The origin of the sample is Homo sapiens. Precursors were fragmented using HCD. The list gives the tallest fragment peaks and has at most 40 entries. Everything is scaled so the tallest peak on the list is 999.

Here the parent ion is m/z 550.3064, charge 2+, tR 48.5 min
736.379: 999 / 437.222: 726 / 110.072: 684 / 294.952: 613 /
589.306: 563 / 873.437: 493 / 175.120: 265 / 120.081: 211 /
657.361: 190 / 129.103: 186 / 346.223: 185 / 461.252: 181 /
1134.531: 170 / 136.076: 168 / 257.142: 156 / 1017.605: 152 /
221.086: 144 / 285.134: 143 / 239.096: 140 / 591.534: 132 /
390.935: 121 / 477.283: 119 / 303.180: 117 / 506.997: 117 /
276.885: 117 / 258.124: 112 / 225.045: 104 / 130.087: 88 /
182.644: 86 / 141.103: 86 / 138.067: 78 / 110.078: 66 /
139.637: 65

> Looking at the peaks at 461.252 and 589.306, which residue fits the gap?
The difference is 128.054, which corresponds to glutamine (Q), residue mass 128.059.

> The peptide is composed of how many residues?
9 residues long.

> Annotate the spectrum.
mz,ion
110.072,imm. H
120.081,imm. F
175.120,y1
257.142,int HF-28
285.134,int HF
303.180,y2
346.223,b3-18
437.222,y7^2
461.252,y4
589.306,y5
736.379,y6
873.437,y7

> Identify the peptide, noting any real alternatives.
LLHFQASQR 99%

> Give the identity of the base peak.
m/z 736.379 is labelled y6, which refers to the last 6 residues (FQASQR), charge 1+.

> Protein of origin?
NF-kappa-B essential modulator (IKBKG, Q9Y6K9), residues 79 to 87.

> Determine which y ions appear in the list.
y1, y2, y4, y5, y6 and y7.